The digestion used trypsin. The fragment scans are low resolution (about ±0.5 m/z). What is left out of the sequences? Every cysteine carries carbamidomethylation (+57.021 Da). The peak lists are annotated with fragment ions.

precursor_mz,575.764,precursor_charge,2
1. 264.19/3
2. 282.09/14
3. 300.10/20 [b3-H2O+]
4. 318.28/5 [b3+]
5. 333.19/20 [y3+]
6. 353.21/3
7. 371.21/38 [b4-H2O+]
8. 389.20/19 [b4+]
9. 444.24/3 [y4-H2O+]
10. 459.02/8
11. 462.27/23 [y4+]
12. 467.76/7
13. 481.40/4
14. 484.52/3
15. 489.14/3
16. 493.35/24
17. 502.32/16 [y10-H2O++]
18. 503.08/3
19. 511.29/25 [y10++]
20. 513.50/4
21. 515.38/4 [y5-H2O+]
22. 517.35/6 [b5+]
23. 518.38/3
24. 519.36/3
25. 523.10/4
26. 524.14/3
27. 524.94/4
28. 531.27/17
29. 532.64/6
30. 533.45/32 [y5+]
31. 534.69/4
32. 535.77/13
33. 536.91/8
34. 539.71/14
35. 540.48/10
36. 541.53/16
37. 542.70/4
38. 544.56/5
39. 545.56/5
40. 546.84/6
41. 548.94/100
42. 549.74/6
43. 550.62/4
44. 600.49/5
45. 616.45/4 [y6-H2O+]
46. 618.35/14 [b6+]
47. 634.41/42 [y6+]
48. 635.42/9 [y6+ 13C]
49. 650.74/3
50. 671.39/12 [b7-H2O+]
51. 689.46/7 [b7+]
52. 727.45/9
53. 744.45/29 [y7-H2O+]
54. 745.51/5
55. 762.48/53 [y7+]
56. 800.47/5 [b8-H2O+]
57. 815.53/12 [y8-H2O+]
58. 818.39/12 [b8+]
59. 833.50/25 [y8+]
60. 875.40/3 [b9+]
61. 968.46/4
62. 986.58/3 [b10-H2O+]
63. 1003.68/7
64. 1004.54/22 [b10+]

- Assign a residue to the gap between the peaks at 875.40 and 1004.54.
  The gap is 129.14, which matches glutamate (E), residue mass 129.04.

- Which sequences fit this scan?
  [+42.0106]-SSTAQTAEGEK
Posterior probability: 99%

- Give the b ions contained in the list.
  b3, b4, b5, b6, b7, b8, b9 and b10.

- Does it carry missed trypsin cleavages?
  No, none.